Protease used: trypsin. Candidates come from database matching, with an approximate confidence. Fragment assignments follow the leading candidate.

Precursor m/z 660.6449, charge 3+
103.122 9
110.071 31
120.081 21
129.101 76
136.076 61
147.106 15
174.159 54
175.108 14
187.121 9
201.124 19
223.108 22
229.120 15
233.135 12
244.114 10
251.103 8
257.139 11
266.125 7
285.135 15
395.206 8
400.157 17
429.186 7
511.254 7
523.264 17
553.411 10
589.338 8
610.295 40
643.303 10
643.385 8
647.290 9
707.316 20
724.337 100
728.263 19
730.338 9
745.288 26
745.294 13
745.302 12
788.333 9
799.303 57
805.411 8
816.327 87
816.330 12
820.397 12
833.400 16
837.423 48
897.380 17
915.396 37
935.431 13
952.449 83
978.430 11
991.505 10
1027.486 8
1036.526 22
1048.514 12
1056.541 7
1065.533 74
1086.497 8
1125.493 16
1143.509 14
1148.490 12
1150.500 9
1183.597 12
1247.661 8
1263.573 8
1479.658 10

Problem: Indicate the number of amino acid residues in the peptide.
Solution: Peptide length = 17 residues.

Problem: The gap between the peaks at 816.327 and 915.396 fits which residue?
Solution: That is a gap of 99.069, so it matches valine (V) (residue mass 99.068).

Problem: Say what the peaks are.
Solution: 523.264 y4, 610.295 y5 +S, 724.337 y6 +N, 837.423 y7 +I, 952.449 y8 +D, 1065.533 y9 +L, 266.125 b2 +QH, 429.186 b3 +Y, 745.288 b6 +SDN, 816.327 b7 +A, 915.396 b8 +V, 1143.509 b10 +LD, 707.316 y6-NH3, 820.397 y7-NH3, 935.431 y8-NH3, 1048.514 y9-NH3, 728.263 b6-NH3, 799.303 b7-NH3, 400.157 b7-NH3++, 897.380 b8-H2O, 1125.493 b10-H2O, 788.333 a7, 201.124 LD-CO internal, 223.108 YS-CO internal, 229.120 LD internal, 251.103 YS internal, 110.071 immonium H, 120.081 immonium F, 136.076 immonium Y

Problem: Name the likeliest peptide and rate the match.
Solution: QHYSDNAVLDINSSNFR (very strong)

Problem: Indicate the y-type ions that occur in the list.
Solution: y4, y5, y6, y7, y8 and y9.

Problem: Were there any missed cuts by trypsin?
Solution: Zero.

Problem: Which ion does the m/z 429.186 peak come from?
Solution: It is b3 at m/z 429.186: the first 3 residues (QHY), charge 1+.